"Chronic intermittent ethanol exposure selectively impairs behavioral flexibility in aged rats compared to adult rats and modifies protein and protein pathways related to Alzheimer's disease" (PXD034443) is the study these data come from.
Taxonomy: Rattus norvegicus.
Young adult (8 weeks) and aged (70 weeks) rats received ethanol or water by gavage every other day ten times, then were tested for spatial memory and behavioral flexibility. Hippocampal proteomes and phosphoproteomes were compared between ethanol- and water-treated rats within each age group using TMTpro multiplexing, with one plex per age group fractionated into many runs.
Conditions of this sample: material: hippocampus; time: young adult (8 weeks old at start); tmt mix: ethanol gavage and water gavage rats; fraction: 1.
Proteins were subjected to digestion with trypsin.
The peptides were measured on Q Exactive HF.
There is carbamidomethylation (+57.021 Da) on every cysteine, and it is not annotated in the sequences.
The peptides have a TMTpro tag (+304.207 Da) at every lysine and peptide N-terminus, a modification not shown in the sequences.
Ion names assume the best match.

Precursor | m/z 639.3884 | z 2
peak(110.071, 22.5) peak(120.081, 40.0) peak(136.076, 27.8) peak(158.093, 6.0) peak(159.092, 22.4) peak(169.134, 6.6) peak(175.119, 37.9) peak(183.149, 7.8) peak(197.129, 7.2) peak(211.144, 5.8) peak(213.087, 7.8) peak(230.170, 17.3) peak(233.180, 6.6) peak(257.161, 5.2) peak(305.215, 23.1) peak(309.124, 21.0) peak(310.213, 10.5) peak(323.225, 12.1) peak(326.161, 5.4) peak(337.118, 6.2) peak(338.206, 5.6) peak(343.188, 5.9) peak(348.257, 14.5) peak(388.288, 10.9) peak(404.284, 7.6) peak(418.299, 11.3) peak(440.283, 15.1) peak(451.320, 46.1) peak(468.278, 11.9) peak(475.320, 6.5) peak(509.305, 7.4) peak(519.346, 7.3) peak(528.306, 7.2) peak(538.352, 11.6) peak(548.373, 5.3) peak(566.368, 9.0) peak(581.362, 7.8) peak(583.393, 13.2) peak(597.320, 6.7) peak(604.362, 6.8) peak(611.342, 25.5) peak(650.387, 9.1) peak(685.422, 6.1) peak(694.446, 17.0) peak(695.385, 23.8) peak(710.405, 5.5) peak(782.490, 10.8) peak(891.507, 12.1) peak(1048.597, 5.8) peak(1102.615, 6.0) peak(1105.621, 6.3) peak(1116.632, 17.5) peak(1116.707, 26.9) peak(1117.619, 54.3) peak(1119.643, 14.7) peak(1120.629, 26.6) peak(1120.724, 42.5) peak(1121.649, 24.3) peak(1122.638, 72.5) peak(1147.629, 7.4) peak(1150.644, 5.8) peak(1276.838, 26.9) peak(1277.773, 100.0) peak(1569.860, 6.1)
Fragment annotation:
- 175.12: y1 +R
- 583.39: y5
- 509.31: b2 +GF
- 695.39: b3 +W
- 891.51: b5 +PV
- 158.09: y1-NH3
- 257.16: y2-NH3
- 566.37: y5-NH3
- 1277.77: precursor
- 120.08: imm F
- 159.09: imm W
- 305.22: intact tag
Candidates, best first:
1. GFWPVLVR | fairly high
Molecular formula: C57[13C]7H97N13[15N]2O12; Calculated mass: 1276.7617 Da; Precursor error: +0.5 ppm; Taxon: Rattus norvegicus; Precursor neutral mass: 1276.762 Da; Residues whose order the peaks leave open: G1-F2, P4-V5, L6-V7